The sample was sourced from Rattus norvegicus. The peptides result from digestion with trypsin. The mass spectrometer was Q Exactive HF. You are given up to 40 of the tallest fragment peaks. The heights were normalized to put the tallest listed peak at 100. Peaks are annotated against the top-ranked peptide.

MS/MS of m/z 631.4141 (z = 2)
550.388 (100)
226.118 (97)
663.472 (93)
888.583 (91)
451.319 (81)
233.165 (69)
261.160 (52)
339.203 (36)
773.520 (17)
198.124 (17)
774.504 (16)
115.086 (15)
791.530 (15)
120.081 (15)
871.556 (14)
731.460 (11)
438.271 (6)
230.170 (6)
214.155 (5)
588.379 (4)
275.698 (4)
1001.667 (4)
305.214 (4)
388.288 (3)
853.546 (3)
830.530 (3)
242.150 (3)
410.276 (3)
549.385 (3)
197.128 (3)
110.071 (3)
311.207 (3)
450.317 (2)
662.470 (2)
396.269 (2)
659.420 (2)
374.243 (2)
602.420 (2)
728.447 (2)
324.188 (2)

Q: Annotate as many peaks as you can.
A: 451.32 -> y(1), 550.39 -> y(2), 663.47 -> y(3), 791.53 -> y(4), 396.27 -> y(4)^2+, 888.58 -> y(5), 1001.67 -> y(6), 261.16 -> b(2), 374.24 -> b(3), 773.52 -> y(4)-H2O, 774.50 -> y(4)-NH3, 871.56 -> y(5)-NH3, 233.17 -> a(2), 198.12 -> PQ-CO internal, 214.16 -> QI-CO internal, 226.12 -> PQ internal, 242.15 -> QI internal, 339.20 -> IPQ internal, 438.27 -> PQIV internal, 120.08 -> imm F, 305.21 -> tag ion

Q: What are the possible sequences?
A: FIIPQIVK[TMTpro]
Reliability: 0.99

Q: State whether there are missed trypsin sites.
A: Zero missed sites.